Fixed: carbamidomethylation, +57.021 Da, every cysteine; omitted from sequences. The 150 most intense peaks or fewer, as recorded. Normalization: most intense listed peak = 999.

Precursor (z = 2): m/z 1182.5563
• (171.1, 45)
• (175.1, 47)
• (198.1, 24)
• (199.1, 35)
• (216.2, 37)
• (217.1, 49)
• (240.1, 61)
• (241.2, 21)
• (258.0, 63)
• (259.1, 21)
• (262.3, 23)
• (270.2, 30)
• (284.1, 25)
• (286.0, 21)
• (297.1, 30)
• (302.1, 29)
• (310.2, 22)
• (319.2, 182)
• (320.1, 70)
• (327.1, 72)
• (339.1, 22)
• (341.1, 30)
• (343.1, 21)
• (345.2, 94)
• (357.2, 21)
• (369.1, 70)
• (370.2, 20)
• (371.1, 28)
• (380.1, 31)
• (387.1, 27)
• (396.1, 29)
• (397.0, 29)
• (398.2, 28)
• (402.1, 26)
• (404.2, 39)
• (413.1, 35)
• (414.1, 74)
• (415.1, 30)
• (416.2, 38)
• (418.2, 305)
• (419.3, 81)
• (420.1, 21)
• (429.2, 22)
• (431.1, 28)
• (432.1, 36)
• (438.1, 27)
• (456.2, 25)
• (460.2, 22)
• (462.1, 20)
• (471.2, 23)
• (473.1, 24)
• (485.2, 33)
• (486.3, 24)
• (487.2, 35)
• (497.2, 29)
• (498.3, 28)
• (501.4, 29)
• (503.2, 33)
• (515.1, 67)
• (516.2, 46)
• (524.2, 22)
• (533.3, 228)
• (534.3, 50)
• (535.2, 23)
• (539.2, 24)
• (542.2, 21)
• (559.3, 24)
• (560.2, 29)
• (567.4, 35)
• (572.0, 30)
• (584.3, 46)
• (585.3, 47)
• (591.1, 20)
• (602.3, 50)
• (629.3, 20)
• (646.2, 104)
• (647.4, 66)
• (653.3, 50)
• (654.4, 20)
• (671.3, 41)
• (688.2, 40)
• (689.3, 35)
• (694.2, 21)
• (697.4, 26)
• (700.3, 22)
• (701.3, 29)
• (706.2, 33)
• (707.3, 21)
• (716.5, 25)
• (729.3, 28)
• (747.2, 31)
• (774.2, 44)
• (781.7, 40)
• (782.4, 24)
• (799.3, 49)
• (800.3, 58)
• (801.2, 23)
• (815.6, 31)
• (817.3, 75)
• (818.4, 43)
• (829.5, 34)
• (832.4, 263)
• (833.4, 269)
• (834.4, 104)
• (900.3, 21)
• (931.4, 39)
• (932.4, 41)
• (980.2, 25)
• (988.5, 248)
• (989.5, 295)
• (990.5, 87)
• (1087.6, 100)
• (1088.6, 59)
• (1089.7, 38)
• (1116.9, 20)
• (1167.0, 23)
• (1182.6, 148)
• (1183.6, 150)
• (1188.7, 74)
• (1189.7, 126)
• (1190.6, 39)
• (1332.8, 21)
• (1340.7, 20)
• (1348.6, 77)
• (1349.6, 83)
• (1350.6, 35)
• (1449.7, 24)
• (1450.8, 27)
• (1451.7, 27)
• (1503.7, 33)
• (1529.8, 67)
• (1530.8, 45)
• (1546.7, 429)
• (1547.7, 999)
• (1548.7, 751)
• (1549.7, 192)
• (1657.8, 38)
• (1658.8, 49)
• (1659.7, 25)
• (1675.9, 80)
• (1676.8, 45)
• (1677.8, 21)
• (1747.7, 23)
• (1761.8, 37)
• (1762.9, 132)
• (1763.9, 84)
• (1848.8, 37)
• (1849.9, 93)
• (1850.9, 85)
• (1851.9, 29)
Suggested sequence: no reliable match
Neutral mass: 2363.098 Da

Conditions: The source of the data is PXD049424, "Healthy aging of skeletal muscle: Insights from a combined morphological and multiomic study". Derived from Homo sapiens. Conditions of this sample: material: skeletal muscle biopsy; clinical group: healthy (no neuromuscular disorder); extract: whole tissue protein lysate, tryptic digest. The digesting enzyme was trypsin. Run on Orbitrap Fusion Lumos, fragmented with HCD. Expect fragment mass errors of up to 0.5 m/z.